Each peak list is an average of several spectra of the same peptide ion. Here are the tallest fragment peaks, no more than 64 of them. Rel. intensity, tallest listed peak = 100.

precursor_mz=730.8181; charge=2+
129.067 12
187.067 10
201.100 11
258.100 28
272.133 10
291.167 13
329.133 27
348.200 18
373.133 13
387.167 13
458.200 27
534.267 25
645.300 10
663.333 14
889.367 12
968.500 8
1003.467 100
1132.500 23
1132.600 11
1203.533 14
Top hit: AGEAEPQDEWGGSK
Reliability: high
Elemental formula: C61H89N17O25; Cleavages seen: 8 of 13
Peak labels: 129.067 (b2); 258.100 (b3); 291.167 (y3); 329.133 (b4); 348.200 (y4); 373.133 (internal QDE); 458.200 (b5); 534.267 (y5); 645.300 (y6-18); 663.333 (y6); 889.367 (y8-17); 1003.467 (y9); 1132.500 (y10); 1203.533 (y11)

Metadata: The sample derives from Rattus norvegicus. The experiment used CID for fragmentation.